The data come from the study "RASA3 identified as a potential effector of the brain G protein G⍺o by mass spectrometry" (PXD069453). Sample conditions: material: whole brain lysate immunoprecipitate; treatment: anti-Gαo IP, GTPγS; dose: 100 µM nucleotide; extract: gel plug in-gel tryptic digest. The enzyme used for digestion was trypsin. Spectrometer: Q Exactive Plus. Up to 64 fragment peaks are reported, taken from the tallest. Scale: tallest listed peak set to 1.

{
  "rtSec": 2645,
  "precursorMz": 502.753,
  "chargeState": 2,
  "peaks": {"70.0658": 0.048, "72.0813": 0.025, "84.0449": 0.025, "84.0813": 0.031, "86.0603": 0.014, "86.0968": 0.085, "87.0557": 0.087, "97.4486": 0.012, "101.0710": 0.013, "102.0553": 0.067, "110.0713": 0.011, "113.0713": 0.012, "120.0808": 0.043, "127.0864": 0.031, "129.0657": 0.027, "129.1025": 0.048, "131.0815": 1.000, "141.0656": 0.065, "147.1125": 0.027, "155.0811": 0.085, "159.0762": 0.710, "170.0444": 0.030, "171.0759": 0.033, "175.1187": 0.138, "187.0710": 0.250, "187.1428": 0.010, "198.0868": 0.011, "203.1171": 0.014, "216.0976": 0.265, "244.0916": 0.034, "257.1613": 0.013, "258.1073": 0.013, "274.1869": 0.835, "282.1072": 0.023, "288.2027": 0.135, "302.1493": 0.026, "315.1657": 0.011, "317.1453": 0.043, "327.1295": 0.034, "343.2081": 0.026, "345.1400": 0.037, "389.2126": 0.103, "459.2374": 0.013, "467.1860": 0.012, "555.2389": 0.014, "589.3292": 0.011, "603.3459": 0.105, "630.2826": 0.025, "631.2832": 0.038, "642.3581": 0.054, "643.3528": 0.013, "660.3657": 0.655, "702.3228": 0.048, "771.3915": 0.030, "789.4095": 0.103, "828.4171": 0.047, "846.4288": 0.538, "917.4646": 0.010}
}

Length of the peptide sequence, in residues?
10 residues long.

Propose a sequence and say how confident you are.
SAGEGTLDVR
Confidence: almost certain
Competing matches: none in contention

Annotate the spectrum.
m/z 72.0813: immonium V
m/z 84.0449: immonium E-H2O
m/z 86.0968: immonium L/I
m/z 101.0710: internal AG-CO
m/z 102.0553: immonium E
m/z 129.0657: internal AG
m/z 131.0815: a2
m/z 141.0656: b2-H2O
m/z 159.0762: b2
m/z 175.1187: y1
m/z 187.0710: internal GE
m/z 198.0868: b3-H2O
m/z 216.0976: b3
m/z 244.0916: internal GEG
m/z 257.1613: y2-NH3
m/z 258.1073: internal AGE
m/z 274.1869: y2
m/z 317.1453: a4
m/z 327.1295: b4-H2O
m/z 345.1400: b4
m/z 389.2126: y3
m/z 459.2374: y9++
m/z 603.3459: y5
m/z 642.3581: y6-H2O
m/z 660.3657: y6
m/z 771.3915: y7-H2O
m/z 789.4095: y7
m/z 828.4171: y8-H2O
m/z 846.4288: y8
m/z 917.4646: y9